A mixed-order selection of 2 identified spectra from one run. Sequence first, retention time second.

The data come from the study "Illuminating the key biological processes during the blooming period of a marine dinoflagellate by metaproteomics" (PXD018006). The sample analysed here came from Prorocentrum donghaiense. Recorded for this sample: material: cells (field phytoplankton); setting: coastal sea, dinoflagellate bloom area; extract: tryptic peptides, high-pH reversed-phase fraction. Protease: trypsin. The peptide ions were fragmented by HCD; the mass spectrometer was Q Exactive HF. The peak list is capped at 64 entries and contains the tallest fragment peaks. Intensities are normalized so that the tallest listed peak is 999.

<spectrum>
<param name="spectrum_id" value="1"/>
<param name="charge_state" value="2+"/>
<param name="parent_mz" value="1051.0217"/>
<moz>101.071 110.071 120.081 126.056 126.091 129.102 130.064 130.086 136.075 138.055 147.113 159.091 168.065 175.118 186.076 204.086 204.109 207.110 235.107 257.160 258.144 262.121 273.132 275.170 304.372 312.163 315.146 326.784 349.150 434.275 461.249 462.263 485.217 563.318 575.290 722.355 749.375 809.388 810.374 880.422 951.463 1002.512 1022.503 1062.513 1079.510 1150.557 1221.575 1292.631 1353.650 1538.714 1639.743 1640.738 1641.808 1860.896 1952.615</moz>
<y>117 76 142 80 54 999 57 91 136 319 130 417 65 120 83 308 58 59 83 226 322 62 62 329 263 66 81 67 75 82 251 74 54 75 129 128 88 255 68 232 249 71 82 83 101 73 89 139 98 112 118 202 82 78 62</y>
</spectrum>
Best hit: KLGYTGESSVQAASFNWQK 0.99
Explained peaks: 101.07 immonium Q, 120.08 immonium F, 129.10 y1-H2O, 130.09 y1-NH3, 136.08 immonium Y, 147.11 y1, 159.09 immonium W, 207.11 internal SF-CO, 235.11 internal SF, 257.16 y2-H2O, 258.14 y2-NH3, 275.17 y2, 349.15 internal SFN, 434.28 a4, 461.25 y3, 462.26 b4, 563.32 b5, 575.29 y4, 722.36 y5, 749.38 b7, 809.39 y6, 880.42 y7, 951.46 y8, 1022.50 b10, 1062.51 y9-NH3, 1079.51 y9, 1150.56 b11, 1292.63 b13, 1538.71 y14, 1639.74 y15, 1640.74 y15 iso1
Eluted at 34.5 min

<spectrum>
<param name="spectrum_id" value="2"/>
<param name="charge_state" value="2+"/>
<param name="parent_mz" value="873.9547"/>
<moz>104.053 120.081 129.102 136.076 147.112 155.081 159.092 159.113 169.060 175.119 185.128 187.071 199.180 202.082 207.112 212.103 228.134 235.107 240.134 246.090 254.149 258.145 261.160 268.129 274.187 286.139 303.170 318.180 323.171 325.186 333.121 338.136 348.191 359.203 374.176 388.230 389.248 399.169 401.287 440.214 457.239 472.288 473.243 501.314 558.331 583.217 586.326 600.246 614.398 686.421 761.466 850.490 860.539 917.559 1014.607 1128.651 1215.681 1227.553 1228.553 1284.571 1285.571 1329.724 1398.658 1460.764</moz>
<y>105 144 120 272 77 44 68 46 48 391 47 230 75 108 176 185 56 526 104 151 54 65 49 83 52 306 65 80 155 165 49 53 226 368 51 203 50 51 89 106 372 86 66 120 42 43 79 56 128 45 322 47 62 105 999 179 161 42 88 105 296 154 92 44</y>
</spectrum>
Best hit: EGVMDSNPGVFLINVR 0.90
Explained peaks: 104.05 immonium M, 120.08 immonium F, 155.08 internal PG, 169.06 b2-H2O, 175.12 y1, 187.07 b2, 202.08 internal SN, 212.10 internal NP, 228.13 internal IN, 254.15 internal PGV, 258.15 a3, 261.16 internal FL, 268.13 b3-H2O, 274.19 y2, 286.14 b3, 388.23 y3, 399.17 b4-H2O, 501.31 y4, 614.40 y5, 761.47 y6, 860.54 y7, 917.56 y8, 1014.61 y9, 1128.65 y10, 1215.68 y11
Eluted at 47.0 min